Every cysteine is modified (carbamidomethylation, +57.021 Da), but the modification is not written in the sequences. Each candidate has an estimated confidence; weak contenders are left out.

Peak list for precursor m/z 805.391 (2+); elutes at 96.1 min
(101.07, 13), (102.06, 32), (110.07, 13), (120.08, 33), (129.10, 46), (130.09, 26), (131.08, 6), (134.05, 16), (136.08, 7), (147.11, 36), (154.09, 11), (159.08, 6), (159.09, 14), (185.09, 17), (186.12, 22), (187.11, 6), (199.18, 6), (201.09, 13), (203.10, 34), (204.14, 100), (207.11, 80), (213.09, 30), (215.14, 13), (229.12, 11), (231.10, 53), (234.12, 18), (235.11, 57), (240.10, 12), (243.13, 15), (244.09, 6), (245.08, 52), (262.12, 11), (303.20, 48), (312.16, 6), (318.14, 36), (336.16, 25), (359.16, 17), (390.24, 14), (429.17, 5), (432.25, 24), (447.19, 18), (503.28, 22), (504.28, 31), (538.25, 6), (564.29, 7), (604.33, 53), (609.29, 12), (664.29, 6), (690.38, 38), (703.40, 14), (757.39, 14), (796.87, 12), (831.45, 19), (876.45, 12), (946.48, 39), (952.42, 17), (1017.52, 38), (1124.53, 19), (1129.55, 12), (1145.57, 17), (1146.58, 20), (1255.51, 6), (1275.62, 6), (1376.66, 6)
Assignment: SFTEQADQVTAEVGK
Confidence in the match: 0.99
Molecular formula: C68H108N18O27
Calculated monoisotopic mass: 1608.7631 Da
Explained intensity: 71%
Bonds covered: 13 of 14
From protein: Dihydropteridine reductase (QDPR, P09417)
Position in protein: 59-73
Precursor neutral mass: 1608.767 Da
Order not fixed by the main ion series: S1-F2
Fragment annotation: immonium Q = 101.07, immonium E = 102.06, immonium F = 120.08, y1-H2O = 129.10, y1-NH3 = 130.09, y1 = 147.11, y2-H2O = 186.12, y2-NH3 = 187.11, internal AE = 201.09, internal TE-CO = 203.10, y2 = 204.14, a2 = 207.11, internal TE-H2O = 213.09, internal EV = 229.12, internal TE = 231.10, b2 = 235.11, internal DQ = 244.09, y3 = 303.20, b3-H2O = 318.14, b3 = 336.16, internal TEQ = 359.16, y4 = 432.25, b4-H2O = 447.19, y5 = 503.28, y11-H2O++ = 564.29, y6 = 604.33, b6 = 664.29, y7 = 703.40, prec-NH3++ = 796.87, y8 = 831.45, y9 = 946.48, y10 = 1017.52, y11 = 1145.57, y11 isotope = 1146.58

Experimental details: Derived from Homo sapiens. Conditions of this sample: method: Q Exactive, LC-MS/MS. Fragment ions were generated by HCD.